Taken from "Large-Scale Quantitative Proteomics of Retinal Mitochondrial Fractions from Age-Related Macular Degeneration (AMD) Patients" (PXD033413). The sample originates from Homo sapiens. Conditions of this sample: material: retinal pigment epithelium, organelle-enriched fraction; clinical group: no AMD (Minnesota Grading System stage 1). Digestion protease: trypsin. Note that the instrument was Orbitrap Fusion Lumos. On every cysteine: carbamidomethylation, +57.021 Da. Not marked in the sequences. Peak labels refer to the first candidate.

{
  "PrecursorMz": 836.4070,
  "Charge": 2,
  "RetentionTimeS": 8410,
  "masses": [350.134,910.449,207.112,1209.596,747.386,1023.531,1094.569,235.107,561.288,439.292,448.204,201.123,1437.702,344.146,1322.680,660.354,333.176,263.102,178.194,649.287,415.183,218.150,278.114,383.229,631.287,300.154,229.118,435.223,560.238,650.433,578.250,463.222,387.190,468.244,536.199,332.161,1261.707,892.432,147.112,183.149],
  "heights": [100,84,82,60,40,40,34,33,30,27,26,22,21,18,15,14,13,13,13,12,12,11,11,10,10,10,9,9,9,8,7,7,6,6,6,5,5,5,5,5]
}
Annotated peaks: 147.112 y1, 218.150 y2, 333.176 y3, 448.204 y4, 561.288 y5, 660.354 y6, 747.386 y7, 910.449 y8, 1023.531 y9, 1094.569 y10, 1209.596 y11, 1322.680 y12, 1437.702 y13, 235.107 b2, 350.134 b3, 463.222 b4, 578.250 b5, 649.287 b6, 201.123 y2-NH3, 892.432 y8-H2O, 560.238 b5-H2O, 207.112 a2, 435.223 a4, 229.118 internal DI, 263.102 internal FD, 300.154 internal IDA, 344.146 internal DID, 415.183 internal DIDA
Plausible peptides:
- SFDIDAIYSVIDDAK (confident, 99%)
Modified residues: none | Formula: C75H114N16O27 | Monoisotopic mass: 1670.8039 Da | Error: -2.7 ppm | Share of listed intensity explained: 87% | Neutral mass: 1670.799 Da | Residues whose order the peaks leave open: S1-F2